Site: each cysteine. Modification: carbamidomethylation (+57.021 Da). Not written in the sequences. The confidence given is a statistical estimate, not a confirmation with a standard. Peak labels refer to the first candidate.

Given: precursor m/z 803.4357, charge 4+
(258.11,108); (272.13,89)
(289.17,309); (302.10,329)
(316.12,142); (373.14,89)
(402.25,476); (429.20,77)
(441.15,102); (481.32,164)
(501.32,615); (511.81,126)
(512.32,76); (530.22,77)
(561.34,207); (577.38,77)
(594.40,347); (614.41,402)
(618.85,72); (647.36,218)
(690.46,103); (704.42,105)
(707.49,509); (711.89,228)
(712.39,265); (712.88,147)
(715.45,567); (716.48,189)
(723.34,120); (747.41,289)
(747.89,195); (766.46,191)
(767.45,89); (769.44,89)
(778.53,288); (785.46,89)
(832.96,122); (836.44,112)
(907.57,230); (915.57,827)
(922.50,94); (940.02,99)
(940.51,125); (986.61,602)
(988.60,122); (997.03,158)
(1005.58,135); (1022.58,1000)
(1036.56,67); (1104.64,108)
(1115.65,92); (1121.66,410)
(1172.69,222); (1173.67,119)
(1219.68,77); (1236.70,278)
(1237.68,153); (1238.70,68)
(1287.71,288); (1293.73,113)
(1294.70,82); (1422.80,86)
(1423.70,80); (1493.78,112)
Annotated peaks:
712.39 b12++
997.03 b17++
940.51 b16++ 13C
832.96 b14++
723.34 y6
940.02 b16++
1036.56 b18-H2O++
Putative IDs:
1. KEELIAILDHFNIQVDNPVSVLTQEMSK, probability 60%

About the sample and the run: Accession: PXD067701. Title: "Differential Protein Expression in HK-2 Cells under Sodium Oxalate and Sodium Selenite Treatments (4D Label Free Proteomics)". Sample source (organism): Homo sapiens. Sample conditions: strain: HK-2; material: cells. Proteolytic enzyme: trypsin. Measured on Q Exactive (HCD).